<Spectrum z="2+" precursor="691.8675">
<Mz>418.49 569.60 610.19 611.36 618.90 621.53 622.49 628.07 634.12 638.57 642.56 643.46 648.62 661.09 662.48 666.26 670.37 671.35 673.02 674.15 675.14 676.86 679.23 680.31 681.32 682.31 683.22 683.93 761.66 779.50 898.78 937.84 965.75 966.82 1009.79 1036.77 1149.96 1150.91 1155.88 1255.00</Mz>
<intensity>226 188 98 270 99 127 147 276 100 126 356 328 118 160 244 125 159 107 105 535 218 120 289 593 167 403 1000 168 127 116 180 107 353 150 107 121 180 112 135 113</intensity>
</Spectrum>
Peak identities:
- 418.49: y(4)
- 662.48: y(6)
- 761.66: y(7)
- 898.78: y(8)
- 1155.88: y(10)
- 1255.00: y(11)
- 628.07: y(11)^2+
- 622.49: b(5)
- 965.75: b(8)
- 1036.77: b(9)
- 1149.96: b(10)
- 1009.79: y(9)-17
- 683.22: p-18^2+
- 966.82: b(8) iso1
- 1150.91: b(10) iso1
Plausible peptides:
1. KVEQHVEDALSK 0.99
Mods: none; Chemical formula: C59H99N17O21; Calculated mass: 1381.7201 Da; Intensity explained: 40%; Backbone bonds with an ion: 8 of 11; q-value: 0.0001; Protein's organism: Selaginella moellendorffii; Order not fixed by the main ion series: E3-Q4, E7-D8, S11-K12

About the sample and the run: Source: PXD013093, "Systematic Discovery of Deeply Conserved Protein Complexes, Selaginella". Organism(s): Selaginella moellendorffii. Conditions of this sample: run type: fraction series; material: green tissue; extract: native protein extract, size exclusion chromatography; fraction: SEC fraction 20. Digest: trypsin. The data come from Orbitrap Fusion Lumos. Low-resolution MS/MS; allow 0.5 m/z on fragment masses.